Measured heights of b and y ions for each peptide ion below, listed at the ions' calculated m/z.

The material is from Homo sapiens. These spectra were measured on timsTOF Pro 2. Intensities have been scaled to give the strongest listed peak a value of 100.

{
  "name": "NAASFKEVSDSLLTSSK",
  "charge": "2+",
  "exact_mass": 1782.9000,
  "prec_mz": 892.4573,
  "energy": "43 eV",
  "peaks": [[344.156, 56, "b4"], [422.225, 58, "y4"], [535.309, 92, "y5"], [648.393, 39, "y6"], [735.425, 52, "y7"], [748.362, 97, "b7"], [847.431, 76, "b8"], [934.463, 43, "b9"], [937.484, 77, "y9"], [1036.552, 46, "y10"], [1049.490, 47, "b10"], [1136.522, 64, "b11"], [1165.595, 35, "y11"], [1293.690, 37, "y12"], [1362.690, 69, "b13"], [1463.738, 100, "b14"], [1527.790, 20, "y14"]]
}

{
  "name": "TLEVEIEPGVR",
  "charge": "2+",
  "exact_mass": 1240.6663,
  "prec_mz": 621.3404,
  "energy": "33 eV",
  "peaks": [[215.139, 65, "b2"], [344.182, 96, "b3"], [428.262, 63, "y4"], [443.250, 49, "b4"], [557.304, 25, "y5"], [572.293, 59, "b5"], [670.388, 100, "y6"], [799.431, 84, "y7"], [814.419, 25, "b7"], [898.499, 68, "y8"], [911.472, 62, "b8"], [1027.542, 86, "y9"]]
}

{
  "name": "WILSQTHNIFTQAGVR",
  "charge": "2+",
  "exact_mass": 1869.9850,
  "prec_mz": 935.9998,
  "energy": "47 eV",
  "peaks": [[402.246, 48, "y4"], [530.305, 34, "y5"], [628.345, 49, "b5"], [631.352, 100, "y6"], [729.393, 56, "b6"], [778.421, 37, "y7"], [891.505, 49, "y8"], [1005.548, 36, "y9"], [1142.607, 51, "y10"], [1458.745, 33, "y13"]]
}

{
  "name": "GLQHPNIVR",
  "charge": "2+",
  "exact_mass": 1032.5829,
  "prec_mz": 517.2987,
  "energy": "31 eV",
  "peaks": [[299.171, 47, "b3"], [436.230, 56, "b4"], [533.283, 61, "b5"], [598.367, 100, "y5"], [647.326, 67, "b6"], [735.426, 58, "y6"], [760.410, 86, "b7"]]
}